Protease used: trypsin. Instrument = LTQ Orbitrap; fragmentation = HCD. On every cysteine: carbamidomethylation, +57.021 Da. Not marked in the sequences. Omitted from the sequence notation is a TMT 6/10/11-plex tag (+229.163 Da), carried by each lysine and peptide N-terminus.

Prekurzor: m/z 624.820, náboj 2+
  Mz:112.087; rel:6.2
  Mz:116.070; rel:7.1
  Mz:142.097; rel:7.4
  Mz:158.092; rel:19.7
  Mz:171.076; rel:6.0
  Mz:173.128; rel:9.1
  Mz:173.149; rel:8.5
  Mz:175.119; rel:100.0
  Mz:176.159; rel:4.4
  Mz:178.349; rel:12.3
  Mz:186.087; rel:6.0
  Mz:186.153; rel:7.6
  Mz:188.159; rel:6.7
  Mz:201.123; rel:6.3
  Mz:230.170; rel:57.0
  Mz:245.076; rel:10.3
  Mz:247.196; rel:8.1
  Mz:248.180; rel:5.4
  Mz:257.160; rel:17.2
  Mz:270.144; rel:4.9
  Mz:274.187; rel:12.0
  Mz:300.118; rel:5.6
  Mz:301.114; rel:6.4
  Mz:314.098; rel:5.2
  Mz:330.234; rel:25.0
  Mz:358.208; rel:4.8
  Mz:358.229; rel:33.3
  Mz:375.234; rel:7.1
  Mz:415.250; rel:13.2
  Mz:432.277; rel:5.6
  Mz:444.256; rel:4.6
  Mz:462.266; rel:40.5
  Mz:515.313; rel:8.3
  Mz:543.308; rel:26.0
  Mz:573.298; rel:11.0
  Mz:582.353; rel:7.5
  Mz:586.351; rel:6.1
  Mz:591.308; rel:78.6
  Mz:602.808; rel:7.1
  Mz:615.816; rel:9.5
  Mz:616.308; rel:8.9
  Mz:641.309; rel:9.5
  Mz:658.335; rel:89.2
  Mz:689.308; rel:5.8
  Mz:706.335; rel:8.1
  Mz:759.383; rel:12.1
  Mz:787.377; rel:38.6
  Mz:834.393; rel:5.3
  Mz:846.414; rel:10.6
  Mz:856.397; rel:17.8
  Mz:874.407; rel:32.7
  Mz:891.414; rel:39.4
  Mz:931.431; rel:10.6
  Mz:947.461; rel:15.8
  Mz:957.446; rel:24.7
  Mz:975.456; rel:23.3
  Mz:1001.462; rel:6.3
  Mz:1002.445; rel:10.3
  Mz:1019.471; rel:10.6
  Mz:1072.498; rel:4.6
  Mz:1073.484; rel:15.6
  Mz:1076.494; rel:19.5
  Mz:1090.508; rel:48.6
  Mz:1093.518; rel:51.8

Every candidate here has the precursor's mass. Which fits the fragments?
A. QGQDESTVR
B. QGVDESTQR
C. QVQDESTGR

A. The number of matched b and y ions is 15 for A, 5 for B and 3 for C.

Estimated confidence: 99%
What each peak is:
175.119: y1
658.335: b4
591.308: y5
230.170: cleaved tag
462.266: y4
891.414: y8
787.377: b5
358.229: b1
874.407: b6
543.308: b3
330.234: a1
957.446: b7-H2O
975.456: b7
158.092: y1-NH3
856.397: b6-H2O
257.160: y2-NH3
947.461: a7
415.250: b2
759.383: a5
274.187: y2
573.298: y5-H2O
846.414: a6
245.076: internal DE
615.816: p-H2O^2
641.309: b4-NH3
173.128: internal TV-CO
616.308: p-NH3^2
515.313: a3
706.335: y6
375.234: y3
301.114: internal GQD
201.123: internal TV
112.087: immonium R-NH3
186.087: internal GQ
689.308: y6-NH3
834.393: y7
358.208: y3-NH3
444.256: y4-H2O